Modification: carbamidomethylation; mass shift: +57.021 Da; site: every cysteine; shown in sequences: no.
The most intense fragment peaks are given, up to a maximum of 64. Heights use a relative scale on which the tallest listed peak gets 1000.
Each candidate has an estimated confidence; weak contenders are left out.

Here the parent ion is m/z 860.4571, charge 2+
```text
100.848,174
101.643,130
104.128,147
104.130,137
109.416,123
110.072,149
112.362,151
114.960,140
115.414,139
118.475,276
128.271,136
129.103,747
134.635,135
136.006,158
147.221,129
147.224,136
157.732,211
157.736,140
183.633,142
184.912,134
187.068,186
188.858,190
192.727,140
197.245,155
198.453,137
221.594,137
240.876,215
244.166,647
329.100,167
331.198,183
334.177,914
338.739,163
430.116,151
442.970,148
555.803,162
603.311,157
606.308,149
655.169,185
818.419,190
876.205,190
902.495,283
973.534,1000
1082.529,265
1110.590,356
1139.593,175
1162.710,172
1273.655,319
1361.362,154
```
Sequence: YGLIYHASLVGQSSPK
Conf.: confident
Mods: none
Error: +0.3 ppm
Explained intensity: 47%
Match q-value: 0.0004
Protein: Nucleolar protein 58 (Nop58, Q6DFW4)
Position in protein: 338-353
Organism: Mus musculus
Ions assigned:
```text
100.848,174 (unassigned)
101.643,130 (unassigned)
104.128,147 (unassigned)
104.130,137 (unassigned)
109.416,123 (unassigned)
110.072,149 (H immonium)
112.362,151 (unassigned)
114.960,140 (unassigned)
115.414,139 (unassigned)
118.475,276 (unassigned)
128.271,136 (unassigned)
129.103,747 (y1-H2O)
134.635,135 (unassigned)
136.006,158 (unassigned)
147.221,129 (unassigned)
147.224,136 (unassigned)
157.732,211 (unassigned)
157.736,140 (unassigned)
183.633,142 (unassigned)
184.912,134 (unassigned)
187.068,186 (unassigned)
188.858,190 (unassigned)
192.727,140 (unassigned)
197.245,155 (unassigned)
198.453,137 (unassigned)
221.594,137 (unassigned)
240.876,215 (unassigned)
244.166,647 (y2)
329.100,167 (unassigned)
331.198,183 (y3)
334.177,914 (b3)
338.739,163 (unassigned)
430.116,151 (unassigned)
442.970,148 (unassigned)
555.803,162 (y11^2)
603.311,157 (y6)
606.308,149 (unassigned)
655.169,185 (unassigned)
818.419,190 (b7)
876.205,190 (unassigned)
902.495,283 (y9)
973.534,1000 (y10)
1082.529,265 (unassigned)
1110.590,356 (y11)
1139.593,175 (unassigned)
1162.710,172 (unassigned)
1273.655,319 (y12)
1361.362,154 (unassigned)
```

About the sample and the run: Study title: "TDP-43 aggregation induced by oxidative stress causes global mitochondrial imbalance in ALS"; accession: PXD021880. In terms of species, the sample is from Mus musculus. enzyme=trypsin. The instrument in this experiment was Q Exactive HF. The software merged each recognised isotope cluster into one peak at charge 1.